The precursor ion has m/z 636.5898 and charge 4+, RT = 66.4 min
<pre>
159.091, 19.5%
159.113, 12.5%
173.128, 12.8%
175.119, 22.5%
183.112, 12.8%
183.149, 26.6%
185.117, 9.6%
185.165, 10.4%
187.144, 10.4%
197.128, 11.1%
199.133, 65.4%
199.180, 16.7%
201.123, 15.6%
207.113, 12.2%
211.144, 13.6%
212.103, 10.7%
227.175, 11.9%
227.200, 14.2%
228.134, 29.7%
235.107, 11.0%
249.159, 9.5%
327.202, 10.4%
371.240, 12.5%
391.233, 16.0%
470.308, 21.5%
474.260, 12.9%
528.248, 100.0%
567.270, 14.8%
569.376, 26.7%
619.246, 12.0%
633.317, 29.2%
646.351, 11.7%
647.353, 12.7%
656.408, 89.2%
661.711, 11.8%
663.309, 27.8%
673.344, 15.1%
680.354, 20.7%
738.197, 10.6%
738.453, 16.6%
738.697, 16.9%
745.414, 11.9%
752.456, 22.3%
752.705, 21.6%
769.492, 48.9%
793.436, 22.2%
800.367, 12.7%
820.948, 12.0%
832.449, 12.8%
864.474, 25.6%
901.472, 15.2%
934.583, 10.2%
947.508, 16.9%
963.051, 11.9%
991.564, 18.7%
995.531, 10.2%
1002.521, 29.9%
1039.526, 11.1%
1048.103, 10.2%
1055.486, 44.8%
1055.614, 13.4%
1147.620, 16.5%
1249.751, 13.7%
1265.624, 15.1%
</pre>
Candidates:
* MAAH[Carbamidomethyl]VLLATLSIPLPSAHPEFDR | long shot, 20%
* [Carbamidomethyl]-MAAHVLLATLSIPLPSAHPEFDR | long shot, 10%
Peaks accounted for for the first candidate:
ion	m/z
y1	175.12
b9-H2O++	474.26
y9++	528.25
b5	567.27
y11++	633.32
y5	663.31
b6	680.35
b7	793.44
y6	800.37
b8	864.47
b9-H2O	947.51
y9	1055.49
b11-H2O	1147.62
y11	1265.62

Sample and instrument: Species: Drosophila melanogaster. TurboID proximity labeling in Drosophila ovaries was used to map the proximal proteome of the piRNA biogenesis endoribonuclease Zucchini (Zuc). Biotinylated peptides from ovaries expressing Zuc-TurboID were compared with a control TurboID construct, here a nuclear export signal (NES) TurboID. Recorded for this sample: material: ovary; genotype: transgenic Zucchini-TurboID; treatment: bait: Zucchini-TurboID; extract: streptavidin-enriched biotinylated peptides. Enzyme used for proteolysis: trypsin. Setup: Orbitrap Eclipse, HCD.